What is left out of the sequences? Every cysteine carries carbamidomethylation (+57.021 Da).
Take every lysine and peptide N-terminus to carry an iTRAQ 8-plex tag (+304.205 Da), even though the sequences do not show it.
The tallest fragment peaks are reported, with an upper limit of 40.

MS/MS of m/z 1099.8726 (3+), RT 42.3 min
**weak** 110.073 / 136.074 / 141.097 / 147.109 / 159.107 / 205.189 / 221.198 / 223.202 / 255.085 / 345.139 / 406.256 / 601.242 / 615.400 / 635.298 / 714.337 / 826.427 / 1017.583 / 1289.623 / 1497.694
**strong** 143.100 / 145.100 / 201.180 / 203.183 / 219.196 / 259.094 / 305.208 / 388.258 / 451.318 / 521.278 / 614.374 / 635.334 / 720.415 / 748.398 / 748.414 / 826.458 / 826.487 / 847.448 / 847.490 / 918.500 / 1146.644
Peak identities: y4 (826.46) | b6 (918.50) | b3 (635.33) | y2 (614.37) | b2 (521.28) | b4 (748.41) | b5 (847.49) | b8 (1146.64) | y1 (451.32) | a4 (720.42) | tag ion (305.21) | Y immonium (136.07) | H immonium (110.07) | b1 (406.26) | b7 (1017.58) | y8 (1289.62)
Match: TN(deam)NIVAVEFDTFTNHGYQDPDYK [good, 85%] / TNN(deam)IVAVEFDTFTNHGYQDPDYK [speculative, 15%]
Modified residues: deamidation on N2
Formula: C134[13C]14H217N35[15N]2O48
Calculated mass: 3296.6087 Da
Matched intensity: 53%
Species: Arachis hypogaea
Observed mass: 3296.596 Da
Stretches of unproven order: F9-H15, G16-D19, P20-D21

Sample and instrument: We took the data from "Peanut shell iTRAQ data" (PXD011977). Sample: Arachis hypogaea. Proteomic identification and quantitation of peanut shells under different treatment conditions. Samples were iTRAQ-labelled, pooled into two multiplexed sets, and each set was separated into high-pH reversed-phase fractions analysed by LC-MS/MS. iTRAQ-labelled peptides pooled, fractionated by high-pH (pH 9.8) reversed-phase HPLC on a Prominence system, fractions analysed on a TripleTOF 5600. The sample: run type: fraction series; material: shell; extract: high-pH reversed-phase peptide fraction; itraq channels: mixed treatment conditions. Cleavage enzyme: trypsin. Mass spectrometer used: TripleTOF 5600.